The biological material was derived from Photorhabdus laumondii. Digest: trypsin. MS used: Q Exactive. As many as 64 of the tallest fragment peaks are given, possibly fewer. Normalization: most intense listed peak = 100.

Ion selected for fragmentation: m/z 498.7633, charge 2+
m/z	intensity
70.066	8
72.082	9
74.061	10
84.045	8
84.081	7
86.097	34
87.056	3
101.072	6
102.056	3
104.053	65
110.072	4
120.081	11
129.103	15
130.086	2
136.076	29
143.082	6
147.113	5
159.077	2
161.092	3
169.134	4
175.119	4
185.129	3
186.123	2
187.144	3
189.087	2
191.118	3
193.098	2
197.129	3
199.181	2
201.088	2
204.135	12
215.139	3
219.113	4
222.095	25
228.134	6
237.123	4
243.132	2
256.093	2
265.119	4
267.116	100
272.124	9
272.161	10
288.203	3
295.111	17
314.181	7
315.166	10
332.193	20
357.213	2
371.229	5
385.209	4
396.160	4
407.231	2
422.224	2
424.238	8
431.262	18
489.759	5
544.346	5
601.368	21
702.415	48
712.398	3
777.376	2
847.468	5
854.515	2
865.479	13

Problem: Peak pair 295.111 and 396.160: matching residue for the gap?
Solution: The match is threonine (T): gap 101.049, residue mass 101.048.

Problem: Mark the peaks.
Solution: y1 at 147.113 | y2 at 204.135 | y3 at 332.193 | y4 at 431.262 | y5 at 544.346 | y6 at 601.368 | y7 at 702.415 | y8 at 865.479 | b2 at 295.111 | b3 at 396.160 | y1-H2O at 129.103 | y1-NH3 at 130.086 | y2-H2O at 186.123 | y3-H2O at 314.181 | y3-NH3 at 315.166 | y8-H2O at 847.468 | y8-H2O^2 at 424.238 | a2 at 267.116 | p-H2O^2 at 489.759 | internal-TG at 159.077 | internal-VQ at 228.134 | internal-YT-CO at 237.123 | internal-YT at 265.119 | internal-TGI at 272.161 | internal-TGIV at 371.229 | V immonium at 72.082 | T immonium at 74.061 | Q-NH3 immonium at 84.045 | K-NH3 immonium at 84.081 | L/I immonium at 86.097 | Q immonium at 101.072 | M immonium at 104.053 | Y immonium at 136.076

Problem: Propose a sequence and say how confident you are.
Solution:
- MYTGIVQGK	very high

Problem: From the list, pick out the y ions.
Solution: y1, y2, y3, y4, y5, y6, y7 and y8.

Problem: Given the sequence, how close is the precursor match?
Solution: Theoretical m/z = 498.7628, thus error = +1.0 ppm.